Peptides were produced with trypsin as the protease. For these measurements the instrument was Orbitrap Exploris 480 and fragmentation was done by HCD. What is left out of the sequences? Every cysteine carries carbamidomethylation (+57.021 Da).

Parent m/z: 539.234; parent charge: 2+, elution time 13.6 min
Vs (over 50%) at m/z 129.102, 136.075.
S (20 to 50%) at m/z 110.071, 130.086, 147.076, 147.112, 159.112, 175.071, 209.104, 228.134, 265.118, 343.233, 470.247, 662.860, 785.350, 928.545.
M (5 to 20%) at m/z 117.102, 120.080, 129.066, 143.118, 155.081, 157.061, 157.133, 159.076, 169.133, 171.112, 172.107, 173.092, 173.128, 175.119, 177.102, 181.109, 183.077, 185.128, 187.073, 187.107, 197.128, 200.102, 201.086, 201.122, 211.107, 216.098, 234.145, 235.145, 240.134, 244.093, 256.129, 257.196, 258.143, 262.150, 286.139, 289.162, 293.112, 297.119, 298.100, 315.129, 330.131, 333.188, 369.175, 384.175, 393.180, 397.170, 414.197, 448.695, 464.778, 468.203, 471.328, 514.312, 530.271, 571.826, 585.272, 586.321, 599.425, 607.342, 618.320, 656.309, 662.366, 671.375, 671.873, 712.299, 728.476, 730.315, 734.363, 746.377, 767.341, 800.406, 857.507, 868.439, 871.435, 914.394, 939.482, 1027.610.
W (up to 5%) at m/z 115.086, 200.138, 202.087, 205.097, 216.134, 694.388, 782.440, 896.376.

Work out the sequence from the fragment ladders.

Precursor m/z = 539.234, charge = 2+, neutral mass = 1076.453 Da.

The y ladder begins at 19.018 (water plus a proton) and is read from the C-terminus:
y1 175.119: +156.101 = R
y2 262.150: +87.031 = S
y3 333.188: +71.038 = A
y4 470.247: +137.059 = H
y5 585.272: +115.025 = D
y6 656.309: +71.037 = A
y7 785.350: +129.041 = E
y8 914.394: +129.044 = E
Step from the last y ion to MH+: 163.07 = Y

Result: YEEADHASR, 1076.452 Da (calculated).

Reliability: 0.99
Explained peaks: immonium Y at 136.08, immonium H at 110.07, a2 at 265.12, y7 at 785.35, y4 at 470.25, b2 at 293.11, y8 at 914.39, y6 at 656.31, y1 at 175.12, y5 at 585.27, y7-H2O(2+) at 384.18, y8-H2O(2+) at 448.70, y3 at 333.19, y7(2+) at 393.18, y7-H2O at 767.34, int EEA at 330.13, y2 at 262.15, y8-H2O at 896.38